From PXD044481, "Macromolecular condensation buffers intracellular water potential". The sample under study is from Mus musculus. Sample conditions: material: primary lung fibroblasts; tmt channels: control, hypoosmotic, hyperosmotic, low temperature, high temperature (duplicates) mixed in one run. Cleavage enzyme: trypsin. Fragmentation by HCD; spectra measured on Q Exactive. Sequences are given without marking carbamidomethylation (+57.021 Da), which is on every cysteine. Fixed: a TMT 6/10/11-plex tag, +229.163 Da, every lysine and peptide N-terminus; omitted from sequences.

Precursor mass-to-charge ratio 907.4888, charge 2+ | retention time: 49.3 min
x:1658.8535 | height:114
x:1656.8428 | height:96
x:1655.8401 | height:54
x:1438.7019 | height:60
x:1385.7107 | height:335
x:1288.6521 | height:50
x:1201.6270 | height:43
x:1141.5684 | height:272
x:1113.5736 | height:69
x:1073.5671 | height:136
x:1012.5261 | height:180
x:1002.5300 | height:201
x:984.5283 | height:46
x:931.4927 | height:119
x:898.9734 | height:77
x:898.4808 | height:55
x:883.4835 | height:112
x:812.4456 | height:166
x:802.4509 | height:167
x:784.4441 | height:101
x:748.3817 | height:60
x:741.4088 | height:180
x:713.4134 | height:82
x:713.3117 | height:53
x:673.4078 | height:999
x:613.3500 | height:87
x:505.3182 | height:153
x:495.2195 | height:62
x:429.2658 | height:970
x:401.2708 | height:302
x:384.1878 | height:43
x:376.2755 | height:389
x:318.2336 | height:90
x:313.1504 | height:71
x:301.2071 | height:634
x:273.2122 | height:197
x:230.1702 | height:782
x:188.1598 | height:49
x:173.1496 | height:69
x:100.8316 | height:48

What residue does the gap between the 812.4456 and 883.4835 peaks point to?
The observed gap, 71.0379, agrees with the residue mass of alanine (A), 71.0371.

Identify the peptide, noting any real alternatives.
1. AQPSQAAEEPAEK - 0.99

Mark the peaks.
  673.4078 y4
  429.2658 b2
  230.1702 tag ion
  301.2071 b1
  376.2755 y1
  1385.7107 y11
  401.2708 a2
  1141.5684 b9
  1002.5300 y7
  273.2122 a1
  741.4088 b5
  1012.5261 b8
  802.4509 y5
  812.4456 b6
  505.3182 y2
  1073.5671 y8
  931.4927 y6
  883.4835 b7
  784.4441 y5-H2O
  613.3500 b4
  713.4134 a5
  898.9734 precursor-NH3^2
  313.1504 int(QPS)
  1113.5736 a9
  748.3817 y12-H2O^2
  1438.7019 b12
  898.4808 precursor-H2O^2
  1288.6521 y10
  984.5283 y7-H2O
  1201.6270 y9
  384.1878 int(PSQA)

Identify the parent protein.
Proteasome subunit alpha type-1 (Psma1, Q9R1P4), residues 244 to 256.

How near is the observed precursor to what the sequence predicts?
The error is +0.4 ppm relative to the theoretical m/z of 907.4884.

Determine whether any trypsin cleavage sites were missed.
No site was missed.